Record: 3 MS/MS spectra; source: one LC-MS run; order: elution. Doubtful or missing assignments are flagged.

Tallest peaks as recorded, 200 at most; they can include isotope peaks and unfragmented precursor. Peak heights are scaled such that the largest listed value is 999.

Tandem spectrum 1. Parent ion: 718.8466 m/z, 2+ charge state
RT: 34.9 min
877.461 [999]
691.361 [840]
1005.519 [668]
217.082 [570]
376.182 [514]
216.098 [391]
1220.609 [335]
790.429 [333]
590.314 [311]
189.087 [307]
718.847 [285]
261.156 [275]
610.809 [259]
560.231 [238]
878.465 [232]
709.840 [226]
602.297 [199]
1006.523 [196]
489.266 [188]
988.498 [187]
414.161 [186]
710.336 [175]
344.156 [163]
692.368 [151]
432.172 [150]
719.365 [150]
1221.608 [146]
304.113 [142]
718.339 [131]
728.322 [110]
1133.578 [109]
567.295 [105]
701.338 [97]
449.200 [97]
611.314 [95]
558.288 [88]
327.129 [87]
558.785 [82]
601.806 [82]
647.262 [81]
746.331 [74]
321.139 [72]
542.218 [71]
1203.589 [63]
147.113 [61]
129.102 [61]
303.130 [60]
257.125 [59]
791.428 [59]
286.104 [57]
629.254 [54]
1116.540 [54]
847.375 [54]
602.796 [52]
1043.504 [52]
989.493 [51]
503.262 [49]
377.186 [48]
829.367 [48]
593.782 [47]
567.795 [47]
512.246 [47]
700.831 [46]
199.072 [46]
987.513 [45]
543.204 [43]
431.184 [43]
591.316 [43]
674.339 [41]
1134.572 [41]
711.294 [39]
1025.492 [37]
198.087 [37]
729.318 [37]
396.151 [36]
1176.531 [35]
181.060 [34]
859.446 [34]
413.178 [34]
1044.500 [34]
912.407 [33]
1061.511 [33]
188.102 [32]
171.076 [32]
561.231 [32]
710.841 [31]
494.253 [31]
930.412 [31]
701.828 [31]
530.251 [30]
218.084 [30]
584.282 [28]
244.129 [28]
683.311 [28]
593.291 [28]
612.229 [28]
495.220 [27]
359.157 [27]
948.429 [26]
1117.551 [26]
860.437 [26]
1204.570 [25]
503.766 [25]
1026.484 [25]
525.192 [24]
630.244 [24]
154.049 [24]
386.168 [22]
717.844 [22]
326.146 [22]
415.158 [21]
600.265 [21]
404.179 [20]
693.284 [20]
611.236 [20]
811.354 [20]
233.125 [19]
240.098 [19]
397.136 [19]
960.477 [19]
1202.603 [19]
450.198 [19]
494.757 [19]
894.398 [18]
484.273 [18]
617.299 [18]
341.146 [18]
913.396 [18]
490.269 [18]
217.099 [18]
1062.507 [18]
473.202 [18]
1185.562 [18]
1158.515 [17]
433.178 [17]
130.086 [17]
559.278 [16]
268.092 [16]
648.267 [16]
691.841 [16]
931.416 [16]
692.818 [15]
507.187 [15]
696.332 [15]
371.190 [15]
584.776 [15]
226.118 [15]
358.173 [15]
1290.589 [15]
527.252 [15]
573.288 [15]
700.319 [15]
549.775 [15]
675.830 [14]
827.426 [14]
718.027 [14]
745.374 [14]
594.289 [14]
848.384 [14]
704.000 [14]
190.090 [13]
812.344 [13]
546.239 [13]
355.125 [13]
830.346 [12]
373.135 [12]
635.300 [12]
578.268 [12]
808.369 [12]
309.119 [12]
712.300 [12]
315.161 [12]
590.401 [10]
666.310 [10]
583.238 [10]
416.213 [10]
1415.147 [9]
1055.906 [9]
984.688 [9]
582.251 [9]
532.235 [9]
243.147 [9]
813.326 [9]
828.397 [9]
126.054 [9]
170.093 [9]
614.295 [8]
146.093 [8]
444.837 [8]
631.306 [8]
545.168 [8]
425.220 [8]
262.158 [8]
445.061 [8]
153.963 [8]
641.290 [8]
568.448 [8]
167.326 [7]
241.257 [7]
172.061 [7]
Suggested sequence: SQ[Deamidated]SQQSVTTIDNK (confidence 0.98)
Peak identities:
m/z 877.461: y8
m/z 691.361: y6
m/z 1005.519: y9
m/z 217.082: b2
m/z 376.182: y3
m/z 216.098: internal-SQ
m/z 1220.609: y11
m/z 790.429: y7
m/z 590.314: y5
m/z 189.087: a2
m/z 718.847: prec^2+
m/z 261.156: y2
m/z 610.809: y11^2+
m/z 560.231: b5
m/z 878.465: y8 iso1
m/z 709.840: prec-18^2+
m/z 602.297: y11-17^2+
m/z 1006.523: y9 iso1
m/z 489.266: y4
m/z 988.498: y9-17
m/z 414.161: b4-18
m/z 710.336: prec-18^2+ iso1
m/z 344.156: internal-SQQ
m/z 692.368: y6 iso1
m/z 432.172: b4
m/z 1221.608: y11 iso1
m/z 304.113: b3
m/z 718.339: a7
m/z 728.322: b7-18
m/z 1133.578: y10
m/z 567.295: y10^2+
m/z 611.314: y11^2+ iso1
m/z 558.288: y10-18^2+
m/z 558.785: y10-18^2+ iso1
m/z 601.806: y11-18^2+
m/z 647.262: b6
m/z 746.331: b7
m/z 542.218: b5-18
m/z 1203.589: y11-17
m/z 147.113: y1
m/z 129.102: y1-18
m/z 257.125: internal-QQ
m/z 791.428: y7 iso1
m/z 286.104: b3-18
m/z 629.254: b6-18
m/z 847.375: b8
m/z 602.796: y11-17^2+ iso1
m/z 1043.504: b10-18
m/z 989.493: y9-17 iso1
m/z 503.262: y9^2+
m/z 377.186: y3 iso1
m/z 829.367: b8-18
m/z 567.795: y10^2+ iso1
m/z 199.072: b2-18
m/z 987.513: y9-18
m/z 543.204: b5-17
m/z 591.316: y5 iso1
m/z 674.339: y6-17
m/z 198.087: internal-SQ-18
m/z 1176.531: b11
m/z 859.446: y8-18
m/z 1044.500: b10-18 iso1
m/z 1061.511: b10
m/z 188.102: internal-SQ-28
m/z 561.231: b5 iso1
m/z 710.841: prec-18^2+ iso2
m/z 494.253: y9-18^2+
m/z 930.412: b9-18
m/z 218.084: b2 iso1
m/z 244.129: y2-17
m/z 359.157: y3-17
m/z 948.429: b9
m/z 860.437: y8-17
m/z 503.766: y9^2+ iso1
m/z 326.146: internal-SQQ-18
m/z 404.179: a4
m/z 1202.603: y11-18
m/z 494.757: y9-18^2+ iso1
m/z 490.269: y4 iso1
m/z 217.099: internal-SQ iso1
m/z 1062.507: b10 iso1
m/z 433.178: b4 iso1
m/z 130.086: y1-17
m/z 648.267: b6 iso1
m/z 931.416: b9-18 iso1
m/z 358.173: y3-18
m/z 1290.589: b12
m/z 573.288: y5-17
m/z 848.384: b8 iso1
m/z 190.090: a2 iso1
m/z 830.346: b8-17
m/z 416.213: internal-QSVT
m/z 532.235: a5
m/z 243.147: y2-18
m/z 262.158: y2 iso1

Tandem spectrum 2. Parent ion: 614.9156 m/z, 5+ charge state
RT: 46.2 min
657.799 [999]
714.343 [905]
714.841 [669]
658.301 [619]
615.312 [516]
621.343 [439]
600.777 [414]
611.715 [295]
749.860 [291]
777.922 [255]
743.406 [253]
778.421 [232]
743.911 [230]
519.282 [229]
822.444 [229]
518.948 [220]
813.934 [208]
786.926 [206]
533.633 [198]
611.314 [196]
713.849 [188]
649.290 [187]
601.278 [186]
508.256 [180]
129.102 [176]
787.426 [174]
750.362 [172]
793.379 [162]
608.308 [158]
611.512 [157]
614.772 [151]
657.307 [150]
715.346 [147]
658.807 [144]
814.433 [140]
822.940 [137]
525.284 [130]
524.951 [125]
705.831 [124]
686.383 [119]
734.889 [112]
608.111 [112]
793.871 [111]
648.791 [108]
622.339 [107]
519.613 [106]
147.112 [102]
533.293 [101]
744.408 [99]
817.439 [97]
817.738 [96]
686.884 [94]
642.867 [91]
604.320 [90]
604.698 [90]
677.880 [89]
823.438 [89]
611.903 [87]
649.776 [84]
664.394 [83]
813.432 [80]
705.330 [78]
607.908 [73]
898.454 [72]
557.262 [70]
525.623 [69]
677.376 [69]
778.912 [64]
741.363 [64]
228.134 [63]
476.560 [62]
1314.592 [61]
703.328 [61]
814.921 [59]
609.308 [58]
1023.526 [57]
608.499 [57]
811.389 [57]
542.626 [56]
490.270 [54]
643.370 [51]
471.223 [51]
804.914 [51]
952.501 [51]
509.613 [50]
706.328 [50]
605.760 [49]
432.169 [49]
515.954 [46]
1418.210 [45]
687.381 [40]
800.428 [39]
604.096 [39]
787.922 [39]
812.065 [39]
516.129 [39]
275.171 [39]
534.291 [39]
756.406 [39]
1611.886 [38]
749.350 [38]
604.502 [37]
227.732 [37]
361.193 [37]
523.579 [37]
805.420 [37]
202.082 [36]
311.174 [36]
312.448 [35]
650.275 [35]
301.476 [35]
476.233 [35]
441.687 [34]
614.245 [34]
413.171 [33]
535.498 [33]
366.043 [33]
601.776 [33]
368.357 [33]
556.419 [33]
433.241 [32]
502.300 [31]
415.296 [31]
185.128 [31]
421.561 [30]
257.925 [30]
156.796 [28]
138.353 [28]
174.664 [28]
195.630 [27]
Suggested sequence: KTMFLPVKPLESNSALNSQN[Deamidated]EHTEVQK (confidence 0.45) or KTMFLPVKPLESNSALNSQ[Deamidated]NEHTEVQK (confidence 0.45) or KTMFLPVKPLESNSALNSQNEHTEVQ[Deamidated]K (confidence 0.05)
Same sequence; the site is what is uncertain.
Peak identities for the leading candidate:
m/z 657.799: y11^2+
m/z 714.343: y12^2+
m/z 714.841: y12^2+ iso1
m/z 658.301: y11^2+ iso1
m/z 621.343: b5
m/z 600.777: y10^2+
m/z 611.715: prec-17^5+ iso1
m/z 749.860: y13^2+
m/z 777.922: b14-18^2+
m/z 743.406: b13^2+
m/z 778.421: b14-18^2+ iso1
m/z 743.911: b13^2+ iso1
m/z 822.444: b15^2+
m/z 813.934: b15-17^2+
m/z 786.926: b14^2+
m/z 611.314: prec-18^5+
m/z 649.290: y11-17^2+
m/z 601.278: y10^2+ iso1
m/z 508.256: b4
m/z 129.102: y1-18
m/z 787.426: b14^2+ iso1
m/z 750.362: y13^2+ iso1
m/z 793.379: y14^2+
m/z 611.512: prec-17^5+
m/z 715.346: y12^2+ iso2
m/z 658.807: y11^2+ iso2
m/z 814.433: b15-17^2+ iso1
m/z 822.940: b15^2+ iso1
m/z 525.284: b14^3+ iso1
m/z 524.951: b14^3+
m/z 705.831: y12-17^2+
m/z 686.383: b12^2+
m/z 734.889: b13-17^2+
m/z 648.791: y11-18^2+
m/z 147.112: y1
m/z 744.408: b13^2+ iso2
m/z 686.884: b12^2+ iso1
m/z 642.867: b11^2+
m/z 604.320: y5
m/z 677.880: b12-17^2+
m/z 823.438: b15^2+ iso2
m/z 813.432: b15-18^2+
m/z 705.330: y12-18^2+
m/z 557.262: y9^2+
m/z 525.623: b14^3+ iso2
m/z 677.376: b12-18^2+
m/z 228.134: internal-LN
m/z 476.560: y12^3+
m/z 1314.592: y11
m/z 643.370: b11^2+ iso1
m/z 706.328: y12-17^2+ iso1
m/z 687.381: b12^2+ iso2
m/z 800.428: b7-17
m/z 787.922: b14^2+ iso2
m/z 275.171: y2
m/z 361.193: b3
m/z 202.082: internal-SN
m/z 311.174: b5^2+
m/z 601.776: y10^2+ iso2
m/z 185.128: internal-AL

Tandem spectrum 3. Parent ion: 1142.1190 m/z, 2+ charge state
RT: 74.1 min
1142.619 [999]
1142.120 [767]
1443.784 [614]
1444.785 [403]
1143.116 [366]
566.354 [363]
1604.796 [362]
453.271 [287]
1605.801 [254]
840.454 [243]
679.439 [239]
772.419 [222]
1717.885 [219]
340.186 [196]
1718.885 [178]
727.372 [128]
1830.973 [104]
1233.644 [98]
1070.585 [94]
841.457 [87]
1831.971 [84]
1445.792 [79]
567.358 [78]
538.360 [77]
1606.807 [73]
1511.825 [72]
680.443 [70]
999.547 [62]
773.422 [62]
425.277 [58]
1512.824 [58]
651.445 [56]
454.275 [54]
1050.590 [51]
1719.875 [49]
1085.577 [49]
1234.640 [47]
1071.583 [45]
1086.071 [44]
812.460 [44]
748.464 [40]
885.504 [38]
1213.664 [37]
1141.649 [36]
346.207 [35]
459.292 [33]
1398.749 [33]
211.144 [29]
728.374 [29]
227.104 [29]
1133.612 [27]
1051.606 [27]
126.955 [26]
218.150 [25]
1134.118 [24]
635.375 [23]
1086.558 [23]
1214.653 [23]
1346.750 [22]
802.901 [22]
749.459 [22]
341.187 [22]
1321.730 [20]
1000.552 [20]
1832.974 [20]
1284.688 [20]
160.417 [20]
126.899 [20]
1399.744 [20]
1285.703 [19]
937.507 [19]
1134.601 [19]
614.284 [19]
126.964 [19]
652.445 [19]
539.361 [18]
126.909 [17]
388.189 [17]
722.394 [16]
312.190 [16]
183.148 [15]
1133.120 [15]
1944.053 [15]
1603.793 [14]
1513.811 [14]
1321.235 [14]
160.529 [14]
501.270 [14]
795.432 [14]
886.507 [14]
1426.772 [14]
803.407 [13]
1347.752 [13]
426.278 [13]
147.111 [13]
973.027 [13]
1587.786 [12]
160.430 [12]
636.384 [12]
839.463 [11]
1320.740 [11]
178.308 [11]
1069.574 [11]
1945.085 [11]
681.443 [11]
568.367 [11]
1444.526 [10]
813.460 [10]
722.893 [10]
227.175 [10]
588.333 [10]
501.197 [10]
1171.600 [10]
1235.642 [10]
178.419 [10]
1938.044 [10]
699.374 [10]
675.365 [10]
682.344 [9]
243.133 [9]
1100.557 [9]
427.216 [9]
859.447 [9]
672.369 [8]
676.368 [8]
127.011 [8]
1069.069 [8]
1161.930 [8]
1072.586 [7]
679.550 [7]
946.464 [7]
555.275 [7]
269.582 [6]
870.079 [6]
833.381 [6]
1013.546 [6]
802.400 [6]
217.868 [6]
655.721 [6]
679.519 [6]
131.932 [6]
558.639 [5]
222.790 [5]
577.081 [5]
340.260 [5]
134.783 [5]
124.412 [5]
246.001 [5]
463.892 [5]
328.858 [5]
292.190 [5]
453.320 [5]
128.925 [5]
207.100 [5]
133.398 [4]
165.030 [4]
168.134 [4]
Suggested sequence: not identified

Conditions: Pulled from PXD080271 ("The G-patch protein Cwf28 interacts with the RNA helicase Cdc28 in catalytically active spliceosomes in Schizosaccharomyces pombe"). Source species: Schizosaccharomyces pombe. Digest: trypsin. Mass spectrometer: LTQ Orbitrap Elite. Fragmentation method: HCD.